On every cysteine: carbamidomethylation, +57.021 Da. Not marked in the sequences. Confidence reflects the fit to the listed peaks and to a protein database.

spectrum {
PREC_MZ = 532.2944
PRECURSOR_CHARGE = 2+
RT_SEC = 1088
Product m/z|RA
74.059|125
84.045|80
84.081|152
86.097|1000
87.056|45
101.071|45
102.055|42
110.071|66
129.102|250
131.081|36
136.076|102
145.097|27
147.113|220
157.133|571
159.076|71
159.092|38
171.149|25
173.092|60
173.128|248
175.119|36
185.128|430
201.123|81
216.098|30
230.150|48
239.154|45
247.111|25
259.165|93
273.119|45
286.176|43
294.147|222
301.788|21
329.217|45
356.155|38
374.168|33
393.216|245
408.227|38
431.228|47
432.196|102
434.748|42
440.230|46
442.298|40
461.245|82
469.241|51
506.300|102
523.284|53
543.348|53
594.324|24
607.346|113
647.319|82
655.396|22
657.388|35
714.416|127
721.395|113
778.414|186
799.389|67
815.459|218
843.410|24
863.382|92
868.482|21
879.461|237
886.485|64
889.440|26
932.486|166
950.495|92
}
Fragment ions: 74.059: immonium T; 84.081: immonium K-17; 86.097: immonium L/I; 87.056: immonium N; 129.102: y1-18; 131.081: int(TG-28); 145.097: int(AT-28); 147.113: y1; 157.133: a2; 159.076: int(TG); 173.092: int(AT); 185.128: b2; 216.098: int(NT); 230.150: y2-64; 247.111: int(VM[+15.9949]); 273.119: int(TGN); 286.176: b3; 294.147: y2; 329.217: y3-64; 374.168: int(TGNT); 393.216: y3; 431.228: y8-18^2+; 440.230: y8^2+; 461.245: int(TIVM[+15.9949]); 506.300: y4; 523.284: p-18^2+; 543.348: y5-64; 607.346: y5; 657.388: y6-64; 714.416: y7-64; 721.395: y6; 778.414: y7; 815.459: y8-64; 879.461: y8; 932.486: y9-18; 950.495: y9
Match: LATGNTIVM[+15.9949]K
Est. probability: 0.99
Modifications: oxidation on M9
Bond coverage: 9 of 9
Protein: Aldehyde dehydrogenase (SMACR_08869, A0A8S8ZEQ2)
Precursor neutral mass: 1062.574 Da
Order not shown by the fragments: none

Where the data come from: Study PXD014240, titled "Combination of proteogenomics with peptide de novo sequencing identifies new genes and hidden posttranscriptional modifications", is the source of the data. This one is from Sordaria macrospora. The sample: strain: R19027 (wild type); genotype: wild type; genome: PRJNA391581; material: mycelium; time: 7 days; medium: BMM liquid medium; method: trypsin digestion, pH 8. Enzymatic digestion was performed using trypsin.